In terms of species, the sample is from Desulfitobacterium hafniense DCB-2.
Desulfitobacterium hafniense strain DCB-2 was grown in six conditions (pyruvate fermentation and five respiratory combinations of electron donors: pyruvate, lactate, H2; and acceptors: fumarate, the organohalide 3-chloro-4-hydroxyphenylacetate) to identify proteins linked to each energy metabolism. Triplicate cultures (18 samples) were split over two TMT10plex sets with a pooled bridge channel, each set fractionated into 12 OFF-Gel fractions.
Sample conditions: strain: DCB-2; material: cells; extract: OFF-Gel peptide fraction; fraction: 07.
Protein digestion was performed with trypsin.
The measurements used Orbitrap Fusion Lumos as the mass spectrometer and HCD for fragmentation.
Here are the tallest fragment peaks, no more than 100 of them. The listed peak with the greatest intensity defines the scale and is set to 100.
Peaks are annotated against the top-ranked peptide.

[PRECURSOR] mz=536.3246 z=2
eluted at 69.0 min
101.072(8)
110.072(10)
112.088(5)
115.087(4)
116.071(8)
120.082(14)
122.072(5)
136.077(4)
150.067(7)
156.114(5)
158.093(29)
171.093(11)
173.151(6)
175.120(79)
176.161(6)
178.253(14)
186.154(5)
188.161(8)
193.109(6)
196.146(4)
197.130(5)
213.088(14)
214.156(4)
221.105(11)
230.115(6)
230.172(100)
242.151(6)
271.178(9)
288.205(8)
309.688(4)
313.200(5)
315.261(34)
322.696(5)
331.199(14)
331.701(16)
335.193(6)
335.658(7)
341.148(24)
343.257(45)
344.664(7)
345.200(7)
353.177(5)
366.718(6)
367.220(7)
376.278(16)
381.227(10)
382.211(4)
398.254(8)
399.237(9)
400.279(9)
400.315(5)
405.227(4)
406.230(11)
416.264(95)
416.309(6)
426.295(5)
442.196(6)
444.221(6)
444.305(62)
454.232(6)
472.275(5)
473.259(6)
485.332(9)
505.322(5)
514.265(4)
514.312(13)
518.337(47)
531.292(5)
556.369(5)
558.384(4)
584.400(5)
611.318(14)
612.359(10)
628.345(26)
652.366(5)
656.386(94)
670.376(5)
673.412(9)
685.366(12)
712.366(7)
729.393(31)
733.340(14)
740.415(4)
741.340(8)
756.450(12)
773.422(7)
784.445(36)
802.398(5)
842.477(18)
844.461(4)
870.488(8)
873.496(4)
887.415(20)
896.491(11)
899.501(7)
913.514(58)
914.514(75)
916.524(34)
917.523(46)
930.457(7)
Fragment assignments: y1 +R at 175.120, y2 +L at 288.205, y3 +Q at 416.264, y4 +D at 531.292, y5 +P at 628.345, y6 +T at 729.393, b1 +[+229.1629]-I at 343.257, b2 +T at 444.305, b4 +PD at 656.386, b5 +Q at 784.445, y1-NH3 at 158.093, y2-NH3 at 271.178, y3-H2O at 398.254, y3-NH3 at 399.237, y4-NH3 at 514.265, y5-NH3 at 611.318, y6-NH3 at 712.366, b2-H2O at 426.295, a1 at 315.261, a2 at 416.309, a5 at 756.450, int PDQ at 341.148, int TPDQ at 442.196, int PDQL at 454.232, imm. Q at 101.072, imm. R-NH3 at 112.088, cleaved tag at 230.172
ID: [+229.1629]-ITPDQLR [high, 99%]
Calculated mass: 1070.6287 Da | Bond coverage: 6 of 6 | From protein: ATP-dependent helicase/deoxyribonuclease subunit B (addB, B8FXD8) | Position in protein: 133-139 | Protein's organism: Desulfitobacterium hafniense | Precursor neutral mass: 1070.635 Da